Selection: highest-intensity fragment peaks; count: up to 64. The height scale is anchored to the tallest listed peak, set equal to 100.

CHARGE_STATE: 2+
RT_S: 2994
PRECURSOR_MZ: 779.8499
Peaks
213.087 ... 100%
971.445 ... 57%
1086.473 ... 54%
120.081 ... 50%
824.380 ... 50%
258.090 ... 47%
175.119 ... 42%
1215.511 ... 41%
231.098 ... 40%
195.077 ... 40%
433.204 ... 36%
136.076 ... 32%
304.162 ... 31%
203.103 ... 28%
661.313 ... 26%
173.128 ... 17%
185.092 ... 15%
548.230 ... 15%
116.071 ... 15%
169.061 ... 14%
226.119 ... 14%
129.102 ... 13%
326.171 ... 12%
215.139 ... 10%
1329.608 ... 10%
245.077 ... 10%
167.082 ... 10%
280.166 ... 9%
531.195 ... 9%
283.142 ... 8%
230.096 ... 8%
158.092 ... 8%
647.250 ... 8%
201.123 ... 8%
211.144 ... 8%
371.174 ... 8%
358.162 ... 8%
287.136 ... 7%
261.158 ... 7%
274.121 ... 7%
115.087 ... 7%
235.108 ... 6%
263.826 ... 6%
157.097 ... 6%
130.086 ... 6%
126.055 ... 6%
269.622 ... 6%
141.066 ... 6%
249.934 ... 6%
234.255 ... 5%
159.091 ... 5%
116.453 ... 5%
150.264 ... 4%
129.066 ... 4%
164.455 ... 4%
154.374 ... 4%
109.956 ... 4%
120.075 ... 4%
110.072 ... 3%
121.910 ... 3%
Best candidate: (ac)-TSLEDFYLDEER
Confidence: secure, 99%
Modifications: acetylation on the N-terminus | Chemical formula: C68H99N15O27 | Monoisotopic mass: 1557.6835 Da | Matched intensity: 67% | Backbone bonds with an ion: 10 of 11 | Species: Homo sapiens | Residues the ladder does not order: T1-S2
Fragment annotation:
| m/z | ion |
|---|---|
| 175.119 | y1 |
| 304.162 | y2 |
| 433.204 | y3 |
| 548.230 | y4 |
| 661.313 | y5 |
| 824.380 | y6 |
| 971.445 | y7 |
| 1086.473 | y8 |
| 1215.511 | y9 |
| 231.098 | b2 |
| 158.092 | y1-NH3 |
| 287.136 | y2-NH3 |
| 213.087 | b2-H2O |
| 326.171 | b3-H2O |
| 116.071 | a1 |
| 203.103 | a2 |
| 173.128 | int. SL-CO |
| 201.123 | int. SL |
| 245.077 | int. ED |
| 358.162 | int. LED |
| 120.081 | imm(F) |
| 136.076 | imm(Y) |

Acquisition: The sample derives from Homo sapiens. The sample: health: Merkel cell carcinoma; material: extracellular vesicles (exosomes) from cell culture; strain: MCC13. Proteolysis was carried out with trypsin. Fragmentation = HCD.